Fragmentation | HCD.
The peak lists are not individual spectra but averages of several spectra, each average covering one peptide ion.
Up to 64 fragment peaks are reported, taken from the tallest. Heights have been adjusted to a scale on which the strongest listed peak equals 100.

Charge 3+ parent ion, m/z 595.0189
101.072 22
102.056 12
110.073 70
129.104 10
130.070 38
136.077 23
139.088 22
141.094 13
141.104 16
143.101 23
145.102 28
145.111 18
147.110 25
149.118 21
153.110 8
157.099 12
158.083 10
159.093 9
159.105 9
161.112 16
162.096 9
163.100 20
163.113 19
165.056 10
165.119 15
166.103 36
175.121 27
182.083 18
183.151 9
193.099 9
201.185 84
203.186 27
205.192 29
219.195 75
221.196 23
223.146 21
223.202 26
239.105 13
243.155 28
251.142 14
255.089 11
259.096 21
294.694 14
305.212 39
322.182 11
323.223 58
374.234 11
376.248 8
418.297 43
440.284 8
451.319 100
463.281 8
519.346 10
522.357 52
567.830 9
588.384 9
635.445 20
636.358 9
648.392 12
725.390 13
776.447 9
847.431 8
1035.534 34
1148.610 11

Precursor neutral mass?
It comes to 1782.035 Da, via (m/z − 1.00728) × 3.

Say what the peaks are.
451.319 [y1], 522.357 [y2], 635.445 [y3], 418.297 [b1], 519.346 [b2], 648.392 [b3], 776.447 [b4], 1035.534 [b7], 1148.610 [b8], 101.072 [immonium Q], 102.056 [immonium E], 305.212 [cleaved tag]

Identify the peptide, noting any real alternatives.
[iTRAQ8plex]-ITEQSDGLLAK[iTRAQ8plex]
Posterior probability: 99%